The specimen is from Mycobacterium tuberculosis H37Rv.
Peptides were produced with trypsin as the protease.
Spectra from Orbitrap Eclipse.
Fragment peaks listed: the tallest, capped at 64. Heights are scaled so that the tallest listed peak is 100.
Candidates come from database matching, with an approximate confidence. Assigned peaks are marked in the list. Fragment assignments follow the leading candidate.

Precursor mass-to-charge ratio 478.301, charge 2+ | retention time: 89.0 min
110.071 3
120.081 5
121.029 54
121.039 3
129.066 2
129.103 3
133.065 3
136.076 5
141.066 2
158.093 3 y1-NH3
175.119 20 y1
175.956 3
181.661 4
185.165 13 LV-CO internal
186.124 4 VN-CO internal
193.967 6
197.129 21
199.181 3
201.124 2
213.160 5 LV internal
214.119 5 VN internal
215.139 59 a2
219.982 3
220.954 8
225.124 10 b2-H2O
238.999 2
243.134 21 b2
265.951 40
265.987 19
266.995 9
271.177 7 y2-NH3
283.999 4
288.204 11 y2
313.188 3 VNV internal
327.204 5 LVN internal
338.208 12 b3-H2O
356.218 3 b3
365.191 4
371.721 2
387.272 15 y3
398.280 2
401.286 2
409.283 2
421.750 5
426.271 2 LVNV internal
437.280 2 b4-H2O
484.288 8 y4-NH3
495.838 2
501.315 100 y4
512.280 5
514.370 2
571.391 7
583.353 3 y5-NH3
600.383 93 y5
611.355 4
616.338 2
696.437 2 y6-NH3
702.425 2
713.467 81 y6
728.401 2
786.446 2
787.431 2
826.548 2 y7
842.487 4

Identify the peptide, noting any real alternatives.
ELLVNVLR
Match confidence: confident, 99%
Alternatives: none found

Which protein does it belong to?
Biotin-dependent 3-methylcrotonyl-coenzyme A carboxylase alpha1 subunit (accA2, P71538), residues 423 to 430.

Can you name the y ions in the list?
y1, y2, y3, y4, y5, y6 and y7.

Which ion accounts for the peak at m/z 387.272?
m/z 387.272 is y3: the last 3 residues (VLR), charge 1+.